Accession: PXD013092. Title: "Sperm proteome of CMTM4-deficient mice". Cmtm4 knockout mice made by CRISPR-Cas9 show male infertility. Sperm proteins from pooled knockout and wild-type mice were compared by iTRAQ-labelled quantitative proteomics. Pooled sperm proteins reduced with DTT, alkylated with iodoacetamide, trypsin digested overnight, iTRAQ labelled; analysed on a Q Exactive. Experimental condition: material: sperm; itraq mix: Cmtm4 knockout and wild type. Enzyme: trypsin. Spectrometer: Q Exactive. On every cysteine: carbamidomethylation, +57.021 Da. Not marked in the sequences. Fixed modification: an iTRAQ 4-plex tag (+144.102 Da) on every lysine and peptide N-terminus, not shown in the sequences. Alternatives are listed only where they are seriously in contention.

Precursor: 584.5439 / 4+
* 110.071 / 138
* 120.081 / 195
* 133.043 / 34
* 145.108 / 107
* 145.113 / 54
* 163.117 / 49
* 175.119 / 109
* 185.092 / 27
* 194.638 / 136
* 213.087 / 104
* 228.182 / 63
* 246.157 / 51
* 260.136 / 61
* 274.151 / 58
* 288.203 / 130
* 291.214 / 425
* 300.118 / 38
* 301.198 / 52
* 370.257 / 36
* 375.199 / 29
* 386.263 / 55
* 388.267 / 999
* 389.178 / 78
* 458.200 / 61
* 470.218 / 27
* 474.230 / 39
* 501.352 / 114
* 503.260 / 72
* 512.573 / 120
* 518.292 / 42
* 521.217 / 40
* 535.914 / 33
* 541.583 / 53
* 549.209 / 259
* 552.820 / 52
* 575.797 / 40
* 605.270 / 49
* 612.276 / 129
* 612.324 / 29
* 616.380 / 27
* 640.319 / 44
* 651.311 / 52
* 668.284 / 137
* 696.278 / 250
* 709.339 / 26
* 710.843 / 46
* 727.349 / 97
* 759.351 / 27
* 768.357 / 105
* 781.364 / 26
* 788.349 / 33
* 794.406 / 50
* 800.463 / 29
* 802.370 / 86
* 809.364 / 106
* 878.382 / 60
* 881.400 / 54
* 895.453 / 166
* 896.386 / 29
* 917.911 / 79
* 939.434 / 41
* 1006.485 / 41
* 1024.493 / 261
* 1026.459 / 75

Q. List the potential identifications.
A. N(+0.98)ECFLSHKDDSPDLPK
Probability correct: 99%

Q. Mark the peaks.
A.
291.214	y1
388.267	y2
194.638	y2++
501.352	y3
616.380	y4
800.463	y6
260.136	b1
389.178	b2
549.209	b3
696.278	b4
809.364	b5
896.386	b6
710.843	b9++
474.230	b9+++
768.357	b10++
512.573	b10+++
541.583	b11+++
917.911	b13++
612.276	b13+++
370.257	y2-H2O
878.382	b6-H2O
759.351	b10-H2O++
521.217	a3
668.284	a4
781.364	a5
185.092	SP internal
213.087	PD internal
300.118	DSP internal
503.260	KDD internal
612.324	SHKD internal
640.319	HKDD internal
110.071	immonium H
120.081	immonium F
133.043	immonium C(cam)
145.108	intact tag